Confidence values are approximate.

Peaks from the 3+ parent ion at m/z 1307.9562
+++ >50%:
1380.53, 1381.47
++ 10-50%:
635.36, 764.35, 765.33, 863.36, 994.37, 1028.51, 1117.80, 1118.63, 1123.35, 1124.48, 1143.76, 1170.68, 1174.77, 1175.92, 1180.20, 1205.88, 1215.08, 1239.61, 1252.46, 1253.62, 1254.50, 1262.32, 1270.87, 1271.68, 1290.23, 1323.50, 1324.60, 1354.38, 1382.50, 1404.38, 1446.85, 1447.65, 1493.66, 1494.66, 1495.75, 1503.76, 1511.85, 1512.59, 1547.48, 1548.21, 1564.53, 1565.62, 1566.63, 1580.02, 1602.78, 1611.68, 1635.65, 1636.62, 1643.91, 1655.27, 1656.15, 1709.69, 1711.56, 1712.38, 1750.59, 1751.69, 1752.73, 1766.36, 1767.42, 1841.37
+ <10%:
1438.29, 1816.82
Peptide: LQEELSQAESTIDELKEQ(+0.98)VDAALGAEEMVEMLTDR, probability 0.80
Precursor neutral mass: 3920.847 Da
Annotation: 635.36 is y5, 764.35 is y6, 765.33 is y6 M+1, 863.36 is y7, 994.37 is y8, 1118.63 is y20++, 1123.35 is y9, 1124.48 is y9 M+1, 1170.68 is b21-H2O++, 1215.08 is b22++, 1239.61 is y22++, 1252.46 is y10, 1271.68 is b23++, 1323.50 is y11, 1324.60 is y11 M+1, 1380.53 is y12, 1381.47 is y12 M+1, 1404.38 is y25++, 1447.65 is y26++, 1493.66 is y13, 1494.66 is y13 M+1, 1512.59 is y27++, 1548.21 is y28++, 1564.53 is y14, 1580.02 is b29++, 1602.78 is y29-H2O++, 1611.68 is y29++, 1635.65 is y15, 1636.62 is y15 M+1, 1655.27 is y30++, 1709.69 is b31++, 1750.59 is y16, 1751.69 is y16 M+1, 1766.36 is b32++, 1816.82 is b33++

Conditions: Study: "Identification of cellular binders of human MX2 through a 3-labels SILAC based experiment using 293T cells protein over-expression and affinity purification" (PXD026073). Taxon: Homo sapiens. Conditions of this sample: strain: 293T; material: cell lysate; extract: streptavidin affinity purification. Proteolytic enzyme: trypsin. Instrument = LTQ Orbitrap Velos. Fragment m/z values are accurate only to about 0.5.